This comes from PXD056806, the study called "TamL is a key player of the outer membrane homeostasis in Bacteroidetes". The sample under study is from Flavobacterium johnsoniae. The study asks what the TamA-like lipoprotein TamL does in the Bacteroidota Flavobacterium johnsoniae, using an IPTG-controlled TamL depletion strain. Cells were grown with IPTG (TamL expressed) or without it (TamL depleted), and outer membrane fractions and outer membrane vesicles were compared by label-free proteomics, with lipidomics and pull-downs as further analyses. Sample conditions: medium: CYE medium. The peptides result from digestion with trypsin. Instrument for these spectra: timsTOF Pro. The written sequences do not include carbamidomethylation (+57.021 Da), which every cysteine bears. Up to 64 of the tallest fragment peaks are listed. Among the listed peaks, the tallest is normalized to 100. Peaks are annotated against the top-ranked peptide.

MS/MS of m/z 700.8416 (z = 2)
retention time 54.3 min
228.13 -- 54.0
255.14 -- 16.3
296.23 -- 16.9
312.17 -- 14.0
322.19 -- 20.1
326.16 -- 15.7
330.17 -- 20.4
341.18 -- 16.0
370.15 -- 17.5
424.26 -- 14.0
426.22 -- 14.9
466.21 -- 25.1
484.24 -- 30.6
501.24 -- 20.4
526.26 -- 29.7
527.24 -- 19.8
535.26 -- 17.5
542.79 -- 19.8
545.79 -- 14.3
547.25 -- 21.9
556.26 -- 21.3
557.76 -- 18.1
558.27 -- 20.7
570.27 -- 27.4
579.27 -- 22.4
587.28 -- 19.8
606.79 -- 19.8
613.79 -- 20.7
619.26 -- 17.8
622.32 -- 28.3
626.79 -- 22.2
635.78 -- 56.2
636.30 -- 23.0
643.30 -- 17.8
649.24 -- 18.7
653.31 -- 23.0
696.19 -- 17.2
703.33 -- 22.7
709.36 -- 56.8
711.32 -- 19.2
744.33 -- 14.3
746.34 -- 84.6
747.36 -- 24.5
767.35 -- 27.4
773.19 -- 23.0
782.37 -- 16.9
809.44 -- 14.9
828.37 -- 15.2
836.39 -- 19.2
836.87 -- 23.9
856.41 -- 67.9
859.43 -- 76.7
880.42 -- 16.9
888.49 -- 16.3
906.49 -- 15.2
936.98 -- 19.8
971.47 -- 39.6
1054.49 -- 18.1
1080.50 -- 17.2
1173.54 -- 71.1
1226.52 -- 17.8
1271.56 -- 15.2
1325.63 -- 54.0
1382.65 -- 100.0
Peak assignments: 622.32 [y6], 709.36 [y7], 856.41 [y8], 971.47 [y9], 1173.54 [y11], 587.28 [y11(2+)], 228.13 [b2], 836.39 [b8], 1054.49 [y10-18], 635.78 [y12-17(2+)], 527.24 [b5-18]
Match: INTTDFSGFEAAK
Reliability: high
Other candidates: none
Mass error: +4.8 ppm
Explained intensity: 26%
Cleavages seen: 6 of 12
Protein match: beta-glucosidase (SAMN05444388_11717, A0A1M5VEF9)
Position in protein: 479-491
Taxon: Flavobacterium johnsoniae
Neutral mass: 1399.669 Da
Order not shown by the fragments: I1-N2, F9-K13